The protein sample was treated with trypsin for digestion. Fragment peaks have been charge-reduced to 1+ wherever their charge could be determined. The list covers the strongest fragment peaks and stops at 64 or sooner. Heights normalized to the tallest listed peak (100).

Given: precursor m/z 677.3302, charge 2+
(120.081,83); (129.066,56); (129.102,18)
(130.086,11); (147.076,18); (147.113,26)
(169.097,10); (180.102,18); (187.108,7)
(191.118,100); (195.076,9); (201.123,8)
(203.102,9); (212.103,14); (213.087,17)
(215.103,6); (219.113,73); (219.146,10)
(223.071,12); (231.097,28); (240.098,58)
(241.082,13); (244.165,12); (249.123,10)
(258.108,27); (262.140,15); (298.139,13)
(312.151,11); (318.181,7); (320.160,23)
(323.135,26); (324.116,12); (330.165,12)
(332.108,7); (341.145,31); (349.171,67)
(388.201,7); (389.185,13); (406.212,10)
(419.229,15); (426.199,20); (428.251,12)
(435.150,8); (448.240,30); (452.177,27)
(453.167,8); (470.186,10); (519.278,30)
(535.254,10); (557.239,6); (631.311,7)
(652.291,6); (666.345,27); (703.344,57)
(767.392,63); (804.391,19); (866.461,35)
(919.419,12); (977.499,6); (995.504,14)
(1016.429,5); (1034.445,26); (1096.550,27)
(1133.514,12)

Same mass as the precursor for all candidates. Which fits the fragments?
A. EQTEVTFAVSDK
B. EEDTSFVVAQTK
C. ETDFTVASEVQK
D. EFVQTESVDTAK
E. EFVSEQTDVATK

Selected: A, EQTEVTFAVSDK. A count of matched b and y ions gives 11 for A, 1 for B, 2 for C, 1 for D and 1 for E.

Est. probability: 99%
Assigned peaks: 120.08 -> immonium F, 129.10 -> y1-18, 130.09 -> y1-17, 147.11 -> y1, 169.10 -> int. VS-18, 187.11 -> int. VS, 191.12 -> int. FA-28, 201.12 -> int. VT, 203.10 -> int. TE-28, 213.09 -> int. TE-18, 219.11 -> int. FA, 231.10 -> int. TE, 240.10 -> b2-18, 241.08 -> b2-17, 249.12 -> int. TF, 258.11 -> b2, 262.14 -> y2, 318.18 -> int. FAV, 320.16 -> int. TFA, 330.17 -> int. TEV, 341.15 -> b3-18, 349.17 -> y3, 419.23 -> int. VTFA, 448.24 -> y4, 470.19 -> b4-18, 519.28 -> y5, 666.35 -> y6, 767.39 -> y7, 866.46 -> y8, 977.50 -> y9-18, 995.50 -> y9, 1096.55 -> y10